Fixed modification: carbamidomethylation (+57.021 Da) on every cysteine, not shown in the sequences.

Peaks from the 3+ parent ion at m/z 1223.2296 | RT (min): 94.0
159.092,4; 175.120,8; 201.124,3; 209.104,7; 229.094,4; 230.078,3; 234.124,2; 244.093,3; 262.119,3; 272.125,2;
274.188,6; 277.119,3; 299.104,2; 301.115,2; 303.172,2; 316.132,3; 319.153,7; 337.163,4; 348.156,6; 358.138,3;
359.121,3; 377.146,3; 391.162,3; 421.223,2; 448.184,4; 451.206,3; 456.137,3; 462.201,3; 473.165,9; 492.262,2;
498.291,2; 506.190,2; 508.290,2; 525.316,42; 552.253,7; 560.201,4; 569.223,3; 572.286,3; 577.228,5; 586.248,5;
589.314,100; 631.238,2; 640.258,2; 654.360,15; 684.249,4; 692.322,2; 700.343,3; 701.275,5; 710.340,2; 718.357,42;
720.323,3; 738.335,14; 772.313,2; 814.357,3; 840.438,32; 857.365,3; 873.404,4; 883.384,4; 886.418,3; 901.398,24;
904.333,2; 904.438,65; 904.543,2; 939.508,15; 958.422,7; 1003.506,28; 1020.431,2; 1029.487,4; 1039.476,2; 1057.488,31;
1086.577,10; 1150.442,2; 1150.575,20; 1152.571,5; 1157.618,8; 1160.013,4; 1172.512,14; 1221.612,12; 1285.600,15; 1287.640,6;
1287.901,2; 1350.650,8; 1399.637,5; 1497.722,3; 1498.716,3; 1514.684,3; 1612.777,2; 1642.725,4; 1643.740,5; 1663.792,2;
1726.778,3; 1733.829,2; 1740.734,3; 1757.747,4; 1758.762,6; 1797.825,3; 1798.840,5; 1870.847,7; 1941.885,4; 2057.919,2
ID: HAQGGTWYGVDINNEDIADNFEAFVWEPAM[Oxidation]VR, probability 99%
PTMs: oxidation on M30
Monoisotopic mass: 3666.6474 Da
Bonds covered: 27 of 31
Precursor neutral mass: 3666.667 Da
Order not fixed by the main ion series: H1-A2, N14-E15, D19-N20
Peak assignments: 175.120: y1, 274.188: y2, 421.223: y3, 492.262: y4, 589.314: y5, 718.357: y6, 904.438: y7, 1003.506: y8, 1150.575: y9, 1221.612: y10, 1350.650: y11, 1497.722: y12, 1797.825: y15, 209.104: b2, 337.163: b3, 451.206: b5, 552.253: b6, 738.335: b7, 901.398: b8, 958.422: b9, 1057.488: b10, 1172.512: b11, 1285.600: b12, 1399.637: b13, 1642.725: b15, 1757.747: b16, 1870.847: b17, 1941.885: b18, 525.316: y5-CH4SO, 572.286: y5-NH3, 654.360: y6-CH4SO, 700.343: y6-H2O, 840.438: y7-CH4SO, 886.418: y7-H2O, 939.508: y8-CH4SO, 1086.577: y9-CH4SO, 1157.618: y10-CH4SO, 1733.829: y15-CH4SO, 319.153: b3-H2O, 720.323: b7-H2O, 883.384: b8-H2O, 1039.476: b10-H2O, 1740.734: b16-NH3, 710.340: a7, 873.404: a8, 1029.487: a10, 229.094: internal NN, 230.078: internal DN, 234.124: internal NF-CO, 244.093: internal NE, 262.119: internal NF, 272.125: internal GVD, 277.119: internal FE, 301.115: internal ADN, 316.132: internal WE, 348.156: internal FEA, 358.138: internal NNE, 359.121: internal NED, 377.146: internal DNF, 391.162: internal NFE, 448.184: internal ADNF, 462.201: internal NFEA, 473.165: internal NNED, 506.190: internal DNFE, 159.092: imm(W), 1498.716: y12 13C, 1643.740: b15 13C, 1758.762: b16 13C, 1798.840: y15 13C

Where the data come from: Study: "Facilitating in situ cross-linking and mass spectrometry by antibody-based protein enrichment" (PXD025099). In terms of species, the sample is from Homo sapiens. The study tests whether antibody-based enrichment after in situ cross-linking of living cells raises the number of cross-links identified on a target protein and its interactors. Here cell lysates were immunoprecipitated with an antibody against the CCT chaperonin, after no cross-linking, formaldehyde cross-linking or DSS cross-linking. Sample details: material: cells; treatment: in situ cross-linking with DSS; extract: anti-CCT antibody immunoprecipitation. Proteolysis was carried out with trypsin. Fragmentation was carried out by HCD, with Q Exactive HF as the instrument.